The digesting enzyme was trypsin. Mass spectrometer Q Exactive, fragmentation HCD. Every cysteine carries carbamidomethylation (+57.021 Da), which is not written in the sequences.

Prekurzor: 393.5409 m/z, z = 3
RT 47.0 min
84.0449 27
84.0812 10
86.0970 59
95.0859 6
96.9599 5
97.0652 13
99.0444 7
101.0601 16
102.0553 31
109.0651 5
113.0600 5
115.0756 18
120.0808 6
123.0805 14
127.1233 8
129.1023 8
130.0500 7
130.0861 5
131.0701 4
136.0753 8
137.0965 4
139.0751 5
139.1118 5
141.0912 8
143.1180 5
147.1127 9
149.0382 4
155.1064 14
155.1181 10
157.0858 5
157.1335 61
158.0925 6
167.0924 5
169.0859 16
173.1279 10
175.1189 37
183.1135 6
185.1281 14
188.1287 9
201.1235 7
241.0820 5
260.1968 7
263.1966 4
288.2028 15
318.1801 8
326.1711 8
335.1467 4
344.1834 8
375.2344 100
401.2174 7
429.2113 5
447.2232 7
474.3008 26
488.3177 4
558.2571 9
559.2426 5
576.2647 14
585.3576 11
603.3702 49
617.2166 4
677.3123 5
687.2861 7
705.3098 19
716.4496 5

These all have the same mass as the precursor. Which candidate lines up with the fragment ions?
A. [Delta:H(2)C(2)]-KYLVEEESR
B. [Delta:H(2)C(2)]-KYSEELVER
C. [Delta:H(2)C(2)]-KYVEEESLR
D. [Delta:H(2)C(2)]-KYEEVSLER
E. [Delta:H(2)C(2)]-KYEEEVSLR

Answer: E
b and y ions matched in the spectrum: 3 for A, 3 for B, 5 for C, 5 for D and 9 for E.

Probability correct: 85%
Matched peaks: imm E-H2O (84.04), imm K-NH3 (84.08), imm L/I (86.10), imm E (102.06), a1 (127.12), imm Y (136.08), b1 (155.12), y1-NH3 (158.09), int SL-CO (173.13), y1 (175.12), int SL-H2O (183.11), int SL (201.12), y2 (288.20), b2 (318.18), y3 (375.23), b3-H2O (429.21), b3 (447.22), y4 (474.30), b4-H2O (558.26), b4-NH3 (559.24), b4 (576.26), a5 (677.31), b5 (705.31)